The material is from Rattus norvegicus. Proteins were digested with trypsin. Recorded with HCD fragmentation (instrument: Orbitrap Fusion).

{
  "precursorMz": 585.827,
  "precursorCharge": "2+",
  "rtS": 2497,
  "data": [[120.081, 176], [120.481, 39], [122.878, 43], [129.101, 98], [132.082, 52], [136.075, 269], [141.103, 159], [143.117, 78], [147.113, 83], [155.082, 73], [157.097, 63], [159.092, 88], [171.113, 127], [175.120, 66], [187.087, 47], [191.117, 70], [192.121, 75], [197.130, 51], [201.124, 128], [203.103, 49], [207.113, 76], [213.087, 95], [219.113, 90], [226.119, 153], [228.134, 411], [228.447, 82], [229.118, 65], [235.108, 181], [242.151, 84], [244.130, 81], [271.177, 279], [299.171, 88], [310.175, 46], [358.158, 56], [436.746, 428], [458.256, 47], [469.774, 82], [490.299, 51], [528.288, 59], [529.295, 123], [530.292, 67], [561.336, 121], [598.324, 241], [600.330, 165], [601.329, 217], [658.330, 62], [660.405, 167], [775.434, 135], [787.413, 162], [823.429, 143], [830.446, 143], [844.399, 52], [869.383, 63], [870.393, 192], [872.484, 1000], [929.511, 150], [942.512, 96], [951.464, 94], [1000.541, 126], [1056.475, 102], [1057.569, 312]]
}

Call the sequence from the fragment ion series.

The precursor sits at m/z 585.827 with charge 2+, so the neutral mass is 1169.639 Da.

y ladder as read from the C-terminus, with water plus a proton (19.018) as the base:
y1 175.120: +156.102 = R
y(n) 490.299: +315.179 = an unresolved gap
y(n) 561.336: +71.037 = A
y(n) 660.405: +99.069 = V
y(n) 775.434: +115.029 = D
y(n) 872.484: +97.050 = P
y(n) 1000.541: +128.057 = a mass that would fit Q, or A + G
y(n) 1057.569: +57.028 = G
Step from the final y ion to the whole peptide (MH+): 113.08 = L/I

With a proton (1.007) as the starting point, the b ladder from the N-terminus reads:
b2 171.113: +170.106 = a mass that would fit A + V, or G + L/I
b3 228.134: +57.021 = G
b4 299.171: +71.037 = A

The steps fix LGGAPDVA<gap 315.179>R, where a mass stands for residues that they leave open. Each L may be isoleucine.

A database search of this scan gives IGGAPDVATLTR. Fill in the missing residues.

315.179 Da is TLT, whose residues add up to 315.179.
The whole peptide comes to 1169.640 Da, against 1169.639 measured.

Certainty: 99%
Ions assigned: 175.120 is y1, 490.299 is y4, 561.336 is y5, 660.405 is y6, 775.434 is y7, 872.484 is y8, 436.746 is y8++, 1000.541 is y10, 1057.569 is y11, 171.113 is b2, 228.134 is b3, 299.171 is b4, 143.117 is a2, 271.177 is a4, 226.119 is internal-GAP